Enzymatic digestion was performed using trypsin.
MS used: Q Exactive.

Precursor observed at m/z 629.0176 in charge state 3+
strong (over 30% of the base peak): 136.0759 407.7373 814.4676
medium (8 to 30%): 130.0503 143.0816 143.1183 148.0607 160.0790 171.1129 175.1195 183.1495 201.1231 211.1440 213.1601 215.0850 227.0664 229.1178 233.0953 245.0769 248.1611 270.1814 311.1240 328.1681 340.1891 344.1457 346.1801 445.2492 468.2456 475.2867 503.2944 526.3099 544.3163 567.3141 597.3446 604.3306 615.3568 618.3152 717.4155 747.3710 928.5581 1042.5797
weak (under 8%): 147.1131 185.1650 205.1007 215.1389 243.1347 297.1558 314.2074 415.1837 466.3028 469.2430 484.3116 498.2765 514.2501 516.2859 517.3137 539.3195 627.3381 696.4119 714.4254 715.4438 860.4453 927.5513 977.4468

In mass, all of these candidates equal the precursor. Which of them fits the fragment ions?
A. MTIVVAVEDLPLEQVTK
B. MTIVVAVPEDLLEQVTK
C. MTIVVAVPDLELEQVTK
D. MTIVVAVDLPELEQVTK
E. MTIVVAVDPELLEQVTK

Best fit: A
Matches among the b and y ions: 15 for A, 11 for B, 11 for C, 11 for D and 11 for E.

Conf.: 99%
Matched peaks:
- 143.1183: int VA-28
- 147.1131: y1
- 171.1129: int VA
- 183.1495: int LP-28
- 185.1650: int IV-28
- 201.1231: int VT
- 205.1007: a2
- 211.1440: int LP
- 213.1601: int IV
- 215.0850: b2-18
- 215.1389: int TI
- 227.0664: int ED-18
- 229.1178: int VE
- 233.0953: b2
- 243.1347: int LE
- 245.0769: int ED
- 248.1611: y2
- 270.1814: int VVA
- 314.2074: int TIV
- 328.1681: b3-18
- 340.1891: int PLE
- 344.1457: int VED
- 346.1801: b3
- 407.7373: y7^2
- 415.1837: int AVED
- 445.2492: b4
- 468.2456: int PLEQ
- 475.2867: y4
- 526.3099: b5-18
- 544.3163: b5
- 567.3141: int PLEQV
- 597.3446: b6-18
- 604.3306: y5
- 615.3568: b6
- 627.3381: y11-17^2
- 696.4119: b7-18
- 714.4254: b7
- 717.4155: y6
- 814.4676: y7
- 927.5513: y8
- 1042.5797: y9